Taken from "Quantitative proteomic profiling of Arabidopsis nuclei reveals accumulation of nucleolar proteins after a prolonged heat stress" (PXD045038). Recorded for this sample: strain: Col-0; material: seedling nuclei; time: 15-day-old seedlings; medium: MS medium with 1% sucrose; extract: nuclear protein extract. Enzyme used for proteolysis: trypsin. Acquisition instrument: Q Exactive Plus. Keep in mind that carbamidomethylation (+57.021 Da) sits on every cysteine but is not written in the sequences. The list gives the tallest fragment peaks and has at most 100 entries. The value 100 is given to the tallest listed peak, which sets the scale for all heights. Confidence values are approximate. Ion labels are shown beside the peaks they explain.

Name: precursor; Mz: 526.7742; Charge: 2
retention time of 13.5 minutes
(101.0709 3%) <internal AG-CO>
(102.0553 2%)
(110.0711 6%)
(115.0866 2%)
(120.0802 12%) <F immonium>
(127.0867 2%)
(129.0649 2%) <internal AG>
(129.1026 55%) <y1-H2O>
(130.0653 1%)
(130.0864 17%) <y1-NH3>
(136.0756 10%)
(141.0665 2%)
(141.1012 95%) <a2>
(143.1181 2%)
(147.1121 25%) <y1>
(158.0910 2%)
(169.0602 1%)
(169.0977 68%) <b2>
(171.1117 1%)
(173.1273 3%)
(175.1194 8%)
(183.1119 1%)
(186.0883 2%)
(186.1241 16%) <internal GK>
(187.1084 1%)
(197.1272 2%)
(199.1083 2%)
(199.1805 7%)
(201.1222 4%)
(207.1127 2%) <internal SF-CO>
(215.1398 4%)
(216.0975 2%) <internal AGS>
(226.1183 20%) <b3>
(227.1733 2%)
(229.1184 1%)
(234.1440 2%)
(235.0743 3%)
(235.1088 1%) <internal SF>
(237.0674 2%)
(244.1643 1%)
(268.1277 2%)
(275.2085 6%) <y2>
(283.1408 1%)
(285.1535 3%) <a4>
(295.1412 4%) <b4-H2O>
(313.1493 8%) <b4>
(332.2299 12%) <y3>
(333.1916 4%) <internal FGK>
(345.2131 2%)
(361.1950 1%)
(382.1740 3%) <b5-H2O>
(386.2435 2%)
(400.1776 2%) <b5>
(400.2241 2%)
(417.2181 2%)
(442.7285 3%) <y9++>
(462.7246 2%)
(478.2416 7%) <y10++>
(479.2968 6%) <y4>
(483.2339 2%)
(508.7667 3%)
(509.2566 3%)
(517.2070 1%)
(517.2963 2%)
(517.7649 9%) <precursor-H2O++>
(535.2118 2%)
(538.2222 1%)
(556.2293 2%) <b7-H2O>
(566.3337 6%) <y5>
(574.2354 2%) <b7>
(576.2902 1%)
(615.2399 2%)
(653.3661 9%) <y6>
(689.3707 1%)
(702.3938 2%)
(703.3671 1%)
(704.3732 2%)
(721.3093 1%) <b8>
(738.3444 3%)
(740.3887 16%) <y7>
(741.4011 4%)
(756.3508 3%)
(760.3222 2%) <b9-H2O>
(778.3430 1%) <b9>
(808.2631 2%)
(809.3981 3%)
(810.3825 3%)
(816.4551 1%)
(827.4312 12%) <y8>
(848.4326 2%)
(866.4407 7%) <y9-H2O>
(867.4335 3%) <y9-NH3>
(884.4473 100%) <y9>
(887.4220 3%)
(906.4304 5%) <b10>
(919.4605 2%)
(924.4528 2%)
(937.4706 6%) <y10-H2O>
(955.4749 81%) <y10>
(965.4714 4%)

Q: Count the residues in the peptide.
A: 11 residues.

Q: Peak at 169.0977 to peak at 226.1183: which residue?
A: The step is 57.0206; glycine (G) has residue mass 57.0215 and matches it.

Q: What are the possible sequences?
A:
1. PAGSSSSFGKK 99%

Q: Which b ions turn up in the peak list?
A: b2, b3, b4, b5, b7, b8, b9 and b10.